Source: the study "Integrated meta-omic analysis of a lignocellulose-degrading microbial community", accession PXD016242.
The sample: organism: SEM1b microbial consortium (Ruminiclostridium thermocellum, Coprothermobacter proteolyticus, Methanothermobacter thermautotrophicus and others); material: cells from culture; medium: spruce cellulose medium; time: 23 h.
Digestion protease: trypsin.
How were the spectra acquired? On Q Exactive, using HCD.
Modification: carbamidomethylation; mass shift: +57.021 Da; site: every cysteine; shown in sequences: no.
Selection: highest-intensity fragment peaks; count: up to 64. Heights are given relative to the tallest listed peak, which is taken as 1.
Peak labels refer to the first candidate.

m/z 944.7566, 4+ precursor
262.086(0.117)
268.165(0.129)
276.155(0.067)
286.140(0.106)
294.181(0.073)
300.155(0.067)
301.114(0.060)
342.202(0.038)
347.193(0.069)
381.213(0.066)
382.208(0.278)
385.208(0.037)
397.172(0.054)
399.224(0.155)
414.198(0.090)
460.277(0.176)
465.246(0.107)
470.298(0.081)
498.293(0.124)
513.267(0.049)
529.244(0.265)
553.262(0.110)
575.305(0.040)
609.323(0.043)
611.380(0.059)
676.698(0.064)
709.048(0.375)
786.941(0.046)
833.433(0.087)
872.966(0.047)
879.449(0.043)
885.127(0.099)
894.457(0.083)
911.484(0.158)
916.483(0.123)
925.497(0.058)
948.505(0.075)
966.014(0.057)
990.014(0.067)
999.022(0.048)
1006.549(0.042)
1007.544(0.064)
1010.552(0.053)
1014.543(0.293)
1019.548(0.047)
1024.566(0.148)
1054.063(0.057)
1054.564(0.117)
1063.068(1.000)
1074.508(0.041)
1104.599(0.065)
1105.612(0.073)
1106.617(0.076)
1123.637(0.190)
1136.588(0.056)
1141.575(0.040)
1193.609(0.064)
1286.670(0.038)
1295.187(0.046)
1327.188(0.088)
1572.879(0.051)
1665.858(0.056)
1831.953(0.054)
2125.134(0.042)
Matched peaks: int NM(+15.99) at 262.086; int VPA at 268.165; y2 at 276.155; int VEG at 286.140; int PPV at 294.181; int GEL at 300.155; int NGE at 301.114; b3 at 342.202; y3 at 347.193; b4-H2O at 381.213; int PAVN at 382.208; int VEGV at 385.208; b4 at 399.224; int LNGE at 414.198; y4 at 460.277; a5 at 470.298; b5 at 498.293; int PAVNM(+15.99) at 529.244; int PPVSGD at 553.262; y5 at 575.305; b6 at 611.380; y18+++ at 676.698; y19+++ at 709.048; y13++ at 786.941; y15++ at 872.966; y24+++ at 885.127; b9-NH3 at 894.457; b9 at 911.484; y16++ at 916.483; y8 at 948.505; y17++ at 966.014; b10-H2O at 1006.549; b10-NH3 at 1007.544; y18++ at 1014.543; b10 at 1024.566; y19-H2O++ at 1054.063; y19-NH3++ at 1054.564; y19++ at 1063.068; y9 at 1104.599; y9 M+1 at 1105.612; b11-NH3 at 1106.617; b11 at 1123.637; y20++ at 1136.588; y21++ at 1193.609; y24-CH4SO++ at 1295.187; y24++ at 1327.188; y13 at 1572.879; y16 at 1831.953; y19 at 2125.134
Proposed peptides: {"LVEGVLNGELVPAVNM(+15.99)PPVSGDINQLRPYIDLAEK": 0.99}
Theoretical neutral mass: 3774.9866 Da; Precursor mass error: +2.8 ppm; Bonds covered: 21 of 34; Protein match: D-3-phosphoglycerate dehydrogenase (serA, L7VNB8); Residues: 307-341; Species: Thermoclostridium stercorarium; Observed mass: 3774.997 Da; Order not shown by the fragments: L1-E3, N7-E9, P12-V14, G21-D22, I23-L26, P28-I30, E34-K35